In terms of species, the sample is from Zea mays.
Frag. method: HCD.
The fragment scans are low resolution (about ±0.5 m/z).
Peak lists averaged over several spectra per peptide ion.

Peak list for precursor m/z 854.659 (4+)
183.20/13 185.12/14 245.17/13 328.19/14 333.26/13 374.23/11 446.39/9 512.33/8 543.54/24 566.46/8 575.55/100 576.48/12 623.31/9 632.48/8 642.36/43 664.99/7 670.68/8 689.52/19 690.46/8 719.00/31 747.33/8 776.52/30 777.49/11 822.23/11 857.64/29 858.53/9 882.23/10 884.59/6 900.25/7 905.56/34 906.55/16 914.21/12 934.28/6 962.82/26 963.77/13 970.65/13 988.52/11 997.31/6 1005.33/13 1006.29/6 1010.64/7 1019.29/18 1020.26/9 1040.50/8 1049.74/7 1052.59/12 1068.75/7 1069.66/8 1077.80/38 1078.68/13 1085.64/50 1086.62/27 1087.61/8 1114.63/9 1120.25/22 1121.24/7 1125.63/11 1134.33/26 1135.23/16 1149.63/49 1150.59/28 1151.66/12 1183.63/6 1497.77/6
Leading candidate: DDPIASQLHHPVVSHEYGNGLPM(ox)ESGWIGTR
Match confidence: 90%
Also possible: none
Modifications: oxidation on M23
Molecular formula: C149H223N43O48S
Theoretical neutral mass: 3414.6051 Da
Share of listed intensity explained: 46%
Bonds covered: 13 of 30
Stretches of unproven order: D1-P3, I4-A5, S6-H10, P11-E16, Y17-G20, G29-R31
Fragment annotation:
b3 328.19
y3 333.26
y4 446.39
b5 512.33
y10++ 575.55
y5 632.48
y6 689.52
y6 iso1 690.46
b20+++ 719.00
y7 776.52
y7 iso1 777.49
b16++ 882.23
y8 905.56
y8 iso1 906.55
y9 1052.59
b20-H2O++ 1068.75
b20++ 1077.80
b10 1114.63
b21++ 1134.33
y10 1149.63
y10 iso1 1150.59
a11 1183.63